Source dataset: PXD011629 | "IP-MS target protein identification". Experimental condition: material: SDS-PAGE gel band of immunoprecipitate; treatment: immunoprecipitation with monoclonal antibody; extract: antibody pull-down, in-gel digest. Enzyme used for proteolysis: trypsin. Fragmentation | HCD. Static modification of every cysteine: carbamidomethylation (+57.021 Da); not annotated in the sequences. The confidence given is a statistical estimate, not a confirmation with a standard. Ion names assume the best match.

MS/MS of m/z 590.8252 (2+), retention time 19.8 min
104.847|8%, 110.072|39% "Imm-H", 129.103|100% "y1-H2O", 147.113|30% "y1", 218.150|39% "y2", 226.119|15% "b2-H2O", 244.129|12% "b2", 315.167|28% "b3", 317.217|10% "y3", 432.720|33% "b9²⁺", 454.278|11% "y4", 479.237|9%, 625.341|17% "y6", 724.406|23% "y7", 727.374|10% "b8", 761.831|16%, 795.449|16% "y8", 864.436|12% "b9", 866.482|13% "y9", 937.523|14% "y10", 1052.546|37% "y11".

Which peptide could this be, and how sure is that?
1. KDAAAVGNHVAK (prob. 0.99)

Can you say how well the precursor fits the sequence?
We calculate m/z 590.8253, so the error is -0.1 ppm.

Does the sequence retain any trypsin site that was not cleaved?
Missed after K1; count 1.

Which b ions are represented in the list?
b2, b3, b8 and b9.